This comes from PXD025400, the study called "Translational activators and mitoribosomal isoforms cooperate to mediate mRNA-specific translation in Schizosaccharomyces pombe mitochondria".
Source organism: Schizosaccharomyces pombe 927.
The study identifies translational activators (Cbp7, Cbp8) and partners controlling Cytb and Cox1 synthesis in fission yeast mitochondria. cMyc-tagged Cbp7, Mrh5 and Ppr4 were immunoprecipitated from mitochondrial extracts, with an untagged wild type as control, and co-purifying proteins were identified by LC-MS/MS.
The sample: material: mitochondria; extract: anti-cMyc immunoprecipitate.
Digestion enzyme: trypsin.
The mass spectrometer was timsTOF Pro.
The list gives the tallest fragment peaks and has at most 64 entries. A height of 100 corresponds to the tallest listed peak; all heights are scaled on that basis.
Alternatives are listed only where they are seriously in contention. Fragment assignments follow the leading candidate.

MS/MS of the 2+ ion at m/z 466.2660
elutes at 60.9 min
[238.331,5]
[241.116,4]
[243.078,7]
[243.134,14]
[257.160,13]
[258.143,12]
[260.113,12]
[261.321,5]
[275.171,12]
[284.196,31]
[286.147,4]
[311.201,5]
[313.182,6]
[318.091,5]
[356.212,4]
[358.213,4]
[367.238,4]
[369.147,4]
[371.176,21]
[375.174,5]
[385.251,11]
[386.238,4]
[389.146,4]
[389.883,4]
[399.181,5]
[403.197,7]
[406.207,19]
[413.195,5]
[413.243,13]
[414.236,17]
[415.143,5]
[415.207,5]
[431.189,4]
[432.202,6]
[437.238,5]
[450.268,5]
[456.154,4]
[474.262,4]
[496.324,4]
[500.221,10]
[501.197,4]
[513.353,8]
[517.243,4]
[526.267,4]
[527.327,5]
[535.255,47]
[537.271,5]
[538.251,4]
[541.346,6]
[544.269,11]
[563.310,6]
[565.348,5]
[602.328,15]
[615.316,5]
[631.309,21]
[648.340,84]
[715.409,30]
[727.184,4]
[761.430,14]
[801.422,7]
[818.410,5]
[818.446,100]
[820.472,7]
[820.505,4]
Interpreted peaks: 275.17 y2 | 406.21 y3 | 535.26 y4 | 648.34 y5 | 761.43 y6 | 818.45 y7 | 284.20 b3 | 257.16 y2-H2O | 258.14 y2-NH3 | 517.24 y4-H2O | 631.31 y5-NH3 | 801.42 y7-NH3 | 243.13 int LE | 413.24 int GLLE
Match: IGLLEMQK [99%]
Modifications: none
Chemical formula: C41H74N10O12S
Mass error: -3.6 ppm
Bond coverage: 6 of 7
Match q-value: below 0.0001
From protein: Glycerol-3-phosphate dehydrogenase [NAD(+)] 2 (gpd2, Q09845)
Species: Schizosaccharomyces pombe
Order not fixed by the main ion series: Q7-K8